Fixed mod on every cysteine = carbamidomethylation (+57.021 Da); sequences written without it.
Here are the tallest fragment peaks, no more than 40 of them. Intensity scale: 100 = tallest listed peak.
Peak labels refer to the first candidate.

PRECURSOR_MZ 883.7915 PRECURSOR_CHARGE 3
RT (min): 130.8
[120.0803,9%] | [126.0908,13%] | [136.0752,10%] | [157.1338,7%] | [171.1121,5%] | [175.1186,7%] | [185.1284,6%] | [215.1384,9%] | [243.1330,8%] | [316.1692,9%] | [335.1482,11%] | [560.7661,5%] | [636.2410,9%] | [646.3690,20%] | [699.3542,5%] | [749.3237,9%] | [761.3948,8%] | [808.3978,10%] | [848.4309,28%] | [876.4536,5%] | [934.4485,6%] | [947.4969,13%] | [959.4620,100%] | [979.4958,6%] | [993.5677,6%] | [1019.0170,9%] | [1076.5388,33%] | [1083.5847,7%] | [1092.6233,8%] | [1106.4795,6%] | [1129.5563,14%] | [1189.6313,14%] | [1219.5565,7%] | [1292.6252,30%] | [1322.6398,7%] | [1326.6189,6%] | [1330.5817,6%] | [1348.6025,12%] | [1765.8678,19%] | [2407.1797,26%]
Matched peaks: imm. K(ac)-NH3 = 126.0908, imm. Y = 136.0752, a2 = 157.1338, internal-LG = 171.1121, y1 = 175.1186, b2 = 185.1284, internal-TI = 215.1384, b3 = 316.1692, y2 = 335.1482, y5 = 636.2410, y6 = 749.3237, y8 = 959.4620, y9 = 1129.5563, y10 = 1292.6252
Candidates:
1. AIMLASLAEGVSTIYK[+42.0106]PLLGEDCR: tentative

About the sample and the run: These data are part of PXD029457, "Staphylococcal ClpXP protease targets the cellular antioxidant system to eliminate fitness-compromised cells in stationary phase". Source organism: Staphylococcus aureus. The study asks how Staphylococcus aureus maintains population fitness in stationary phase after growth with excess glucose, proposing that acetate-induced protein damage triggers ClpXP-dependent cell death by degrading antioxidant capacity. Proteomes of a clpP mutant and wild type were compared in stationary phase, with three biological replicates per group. The proteins were cleaved with trypsin. Mass spectrometer used: Orbitrap Fusion Lumos.